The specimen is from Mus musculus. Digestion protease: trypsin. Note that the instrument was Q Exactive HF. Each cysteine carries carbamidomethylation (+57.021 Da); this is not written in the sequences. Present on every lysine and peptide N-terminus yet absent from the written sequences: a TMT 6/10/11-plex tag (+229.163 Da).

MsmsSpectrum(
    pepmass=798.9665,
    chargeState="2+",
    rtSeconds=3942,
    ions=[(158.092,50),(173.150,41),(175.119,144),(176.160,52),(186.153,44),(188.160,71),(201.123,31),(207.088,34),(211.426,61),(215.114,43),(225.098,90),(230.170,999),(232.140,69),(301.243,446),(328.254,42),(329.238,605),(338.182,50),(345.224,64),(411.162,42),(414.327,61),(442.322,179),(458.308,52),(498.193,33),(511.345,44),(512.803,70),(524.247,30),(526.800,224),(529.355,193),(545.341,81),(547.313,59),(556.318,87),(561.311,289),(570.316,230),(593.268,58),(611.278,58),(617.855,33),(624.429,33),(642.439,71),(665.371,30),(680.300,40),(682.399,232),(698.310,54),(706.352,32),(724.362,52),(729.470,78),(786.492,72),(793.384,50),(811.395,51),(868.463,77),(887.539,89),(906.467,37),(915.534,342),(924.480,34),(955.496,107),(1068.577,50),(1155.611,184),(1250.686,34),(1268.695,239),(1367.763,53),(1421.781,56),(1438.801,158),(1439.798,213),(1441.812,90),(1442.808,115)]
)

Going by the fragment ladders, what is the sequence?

With m/z 798.9665 and charge 2+, the precursor has a neutral mass of 1595.918 Da.

The y ions, taken from the C-terminus, build up from water plus a proton (19.018):
y1 175.119: +156.101 = R
y2 232.140: +57.021 = G
y3 345.224: +113.084 = L/I
y4 458.308: +113.084 = L/I
y5 545.341: +87.033 = S
y6 682.399: +137.058 = H
y? 868.463: +186.064 = a gap (could be W, or A + D, or E + G, in either order)
y? 955.496: +87.033 = S
y? 1068.577: +113.081 = L/I
y? 1155.611: +87.034 = S
y? 1268.695: +113.084 = L/I
Delta mass, final y ion to intact peptide (MH+): 328.23 = V with the terminal +229.16

b series read N-terminus first; origin at a proton (1.007):
b1 329.238: +328.231 = V with the terminal +229.16
b2 442.322: +113.084 = L/I
b3 529.355: +87.033 = S
b4 642.439: +113.084 = L/I
b5 729.470: +87.031 = S
b6 786.492: +57.022 = G
b7 915.534: +129.042 = E

VISLSGEHSIIGR matches; calculated mass 1595.920 Da. Telling L from I takes more than these masses.

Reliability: almost certain
Fragment matches:
intact tag	230.170
b1	329.238
a1	301.243
b7	915.534
b9-H2O++	561.311
y12	1268.695
y6	682.399
b9++	570.316
b8++	526.800
b3	529.355
y11	1155.611
b2	442.322
y1	175.119
y9	955.496
internal HS	225.098
a7	887.539
y5	545.341
b5	729.470
y8	868.463
b6	786.492
b4	642.439
y2	232.140
y3	345.224
a2	414.327
y4	458.308
y10	1068.577
y1-NH3	158.092
internal HSI	338.182
b3-H2O	511.345
y2-NH3	215.114
internal SGEH	411.162
internal HS-H2O	207.088
y12-H2O	1250.686
b4-H2O	624.429
b10-H2O++	617.855
internal IS	201.123
y6-NH3	665.371